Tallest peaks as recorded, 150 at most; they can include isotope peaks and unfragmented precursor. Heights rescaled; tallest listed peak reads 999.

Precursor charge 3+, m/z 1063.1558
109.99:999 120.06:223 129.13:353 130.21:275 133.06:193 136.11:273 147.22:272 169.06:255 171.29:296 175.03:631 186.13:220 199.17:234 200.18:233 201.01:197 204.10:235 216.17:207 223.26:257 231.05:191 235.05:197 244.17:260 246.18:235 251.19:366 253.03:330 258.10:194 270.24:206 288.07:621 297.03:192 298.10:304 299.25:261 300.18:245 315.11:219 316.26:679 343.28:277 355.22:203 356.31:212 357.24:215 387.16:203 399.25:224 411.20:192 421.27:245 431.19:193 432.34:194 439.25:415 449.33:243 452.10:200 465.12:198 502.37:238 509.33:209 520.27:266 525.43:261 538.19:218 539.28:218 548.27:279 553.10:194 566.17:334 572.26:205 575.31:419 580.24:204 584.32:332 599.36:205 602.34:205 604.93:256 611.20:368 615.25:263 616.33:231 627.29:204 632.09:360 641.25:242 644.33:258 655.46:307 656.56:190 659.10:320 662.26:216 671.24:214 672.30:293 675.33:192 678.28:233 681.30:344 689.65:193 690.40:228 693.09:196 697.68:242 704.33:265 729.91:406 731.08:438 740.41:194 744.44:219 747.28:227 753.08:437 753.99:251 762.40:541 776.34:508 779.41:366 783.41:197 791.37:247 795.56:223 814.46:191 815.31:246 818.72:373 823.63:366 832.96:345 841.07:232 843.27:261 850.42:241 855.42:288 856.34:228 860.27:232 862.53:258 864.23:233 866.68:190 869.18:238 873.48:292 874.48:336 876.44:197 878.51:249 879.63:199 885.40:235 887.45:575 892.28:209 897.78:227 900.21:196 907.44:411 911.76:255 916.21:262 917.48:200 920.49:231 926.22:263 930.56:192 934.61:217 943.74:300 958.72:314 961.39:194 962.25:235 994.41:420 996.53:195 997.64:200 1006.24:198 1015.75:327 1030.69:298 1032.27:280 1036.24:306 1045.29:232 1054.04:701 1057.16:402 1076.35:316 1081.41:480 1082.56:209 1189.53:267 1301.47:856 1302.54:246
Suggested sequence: EWLHDSQM[+15.9949]DLHDIHIGYSSGAFSLQER [confident]
Elemental formula: C139H203N39O46S; Calculated mass: 3186.4465 Da; Error: -0.3 ppm; Observed mass: 3186.446 Da; Stretches of unproven order: E1-H4, S6-D9, L10-D12, G16-Y17, S23-L24, Q25-E26
Identified fragments:
m/z 109.99: imm(H)
m/z 120.06: imm(F)
m/z 136.11: imm(Y)
m/z 175.03: y1
m/z 288.07: a2
m/z 432.34: y3
m/z 566.17: b4
m/z 632.09: y5
m/z 681.30: b5
m/z 762.40: b12++
m/z 776.34: y14++
m/z 779.41: y6
m/z 818.72: b13++
m/z 832.96: y15++
m/z 850.42: y7
m/z 887.45: b14++
m/z 907.44: y8
m/z 943.74: b15++
m/z 994.41: y9
m/z 1015.75: y18++
m/z 1054.04: b17++
m/z 1057.16: parent-H2O+++
m/z 1081.41: y10
m/z 1082.56: y10 13C
m/z 1301.47: y12
m/z 1302.54: y12 13C

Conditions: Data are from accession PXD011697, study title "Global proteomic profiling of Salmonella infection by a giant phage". The sample was obtained from Salmonella phage SPN3US. Recorded for this sample: material: cells; medium: M9CA medium with glucose. The peptides come from proteins digested with trypsin. The instrument was Orbitrap Fusion Lumos. The fragment scans are low resolution (about ±0.5 m/z).